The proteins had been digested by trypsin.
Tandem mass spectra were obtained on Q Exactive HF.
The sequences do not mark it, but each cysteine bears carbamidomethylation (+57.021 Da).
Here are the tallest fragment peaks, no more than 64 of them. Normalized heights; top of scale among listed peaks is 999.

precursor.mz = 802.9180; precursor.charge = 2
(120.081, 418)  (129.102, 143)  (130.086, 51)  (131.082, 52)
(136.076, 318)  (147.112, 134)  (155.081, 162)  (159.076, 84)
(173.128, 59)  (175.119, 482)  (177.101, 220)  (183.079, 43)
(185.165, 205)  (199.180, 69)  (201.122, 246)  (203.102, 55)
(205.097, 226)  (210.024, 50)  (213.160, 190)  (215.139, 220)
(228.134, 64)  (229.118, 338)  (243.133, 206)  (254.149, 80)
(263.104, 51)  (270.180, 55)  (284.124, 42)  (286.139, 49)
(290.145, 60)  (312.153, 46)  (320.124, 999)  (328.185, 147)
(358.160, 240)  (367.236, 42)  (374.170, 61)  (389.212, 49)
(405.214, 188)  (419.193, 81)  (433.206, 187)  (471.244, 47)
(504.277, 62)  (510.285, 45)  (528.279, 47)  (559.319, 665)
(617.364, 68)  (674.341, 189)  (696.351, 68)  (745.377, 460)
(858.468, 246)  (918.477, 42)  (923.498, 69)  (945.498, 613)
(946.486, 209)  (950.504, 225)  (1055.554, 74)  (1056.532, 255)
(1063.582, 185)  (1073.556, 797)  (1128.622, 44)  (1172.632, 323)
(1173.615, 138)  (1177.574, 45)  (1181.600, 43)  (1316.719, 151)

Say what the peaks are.
  175.119 y1 +R
  290.145 y2 +D
  389.212 y3 +V
  559.319 y5 +GL
  674.341 y6 +D
  745.377 y7 +A
  858.468 y8 +I
  945.498 y9 +S
  1073.556 y10 +Q
  1172.632 y11 +V
  205.097 b2 +GF
  320.124 b3 +D
  433.206 b4 +L
  1055.554 y10-H2O
  1056.532 y10-NH3
  528.279 y10-H2O^2
  177.101 a2
  405.214 a4
  173.128 internal SI-CO
  185.165 internal LV-CO
  201.122 internal SI
  213.160 internal LV
  228.134 internal VQ
  229.118 internal DL
  263.104 internal FD
  270.180 internal GLV
  286.139 internal DGL
  328.185 internal DLV
  120.081 Imm-F

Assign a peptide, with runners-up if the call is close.
GFDLVQSIADGLVDR
How sure: 99%
Lower-ranked matches: none close

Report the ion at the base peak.
m/z 320.124 is labelled b3, which refers to the first 3 residues (GFD), charge 1+.